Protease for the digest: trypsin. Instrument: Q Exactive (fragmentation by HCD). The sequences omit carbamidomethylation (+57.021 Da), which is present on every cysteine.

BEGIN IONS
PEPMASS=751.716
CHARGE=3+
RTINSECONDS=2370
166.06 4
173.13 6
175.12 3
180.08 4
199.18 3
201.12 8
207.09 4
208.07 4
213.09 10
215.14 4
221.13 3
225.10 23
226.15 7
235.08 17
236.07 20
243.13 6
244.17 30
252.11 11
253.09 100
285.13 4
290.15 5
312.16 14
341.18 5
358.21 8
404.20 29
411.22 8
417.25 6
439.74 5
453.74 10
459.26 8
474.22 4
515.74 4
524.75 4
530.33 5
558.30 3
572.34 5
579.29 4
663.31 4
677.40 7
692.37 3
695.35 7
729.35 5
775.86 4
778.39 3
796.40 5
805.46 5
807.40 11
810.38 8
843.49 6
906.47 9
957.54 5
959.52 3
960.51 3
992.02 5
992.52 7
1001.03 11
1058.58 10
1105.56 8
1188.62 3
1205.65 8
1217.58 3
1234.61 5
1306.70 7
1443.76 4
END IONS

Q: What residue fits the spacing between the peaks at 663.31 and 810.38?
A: The observed gap, 147.07, agrees with the residue mass of phenylalanine (F), 147.07.

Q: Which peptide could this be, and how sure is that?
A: N[Deamidated]HPDVVFHTFTNGTLLTNPK (probable)

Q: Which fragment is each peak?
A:
- b2, 253.09
- y2, 244.17
- a2, 225.10
- b2-NH3, 236.07
- b2-H2O, 235.08
- PDV internal, 312.16
- y18++, 1001.03
- y10, 1058.58
- PD internal, 213.09
- y11, 1205.65
- b7, 810.38
- y3, 358.21
- y4, 459.26
- PDVV internal, 411.22
- y12, 1306.70
- y18-NH3++, 992.52
- PDVVFH internal, 695.35
- y2-H2O, 226.15
- y8, 843.49
- y3-NH3, 341.18
- y9, 957.54
- y18-H2O++, 992.02
- y5, 572.34
- b9-H2O++, 515.74
- b6, 663.31
- b8++, 474.22
- b14-H2O++, 775.86
- y13, 1443.76
- b9++, 524.75
- TL internal, 215.14
- FH internal, 285.13
- y11-NH3, 1188.62
- PDVVF internal, 558.30
- y4-H2O++, 221.13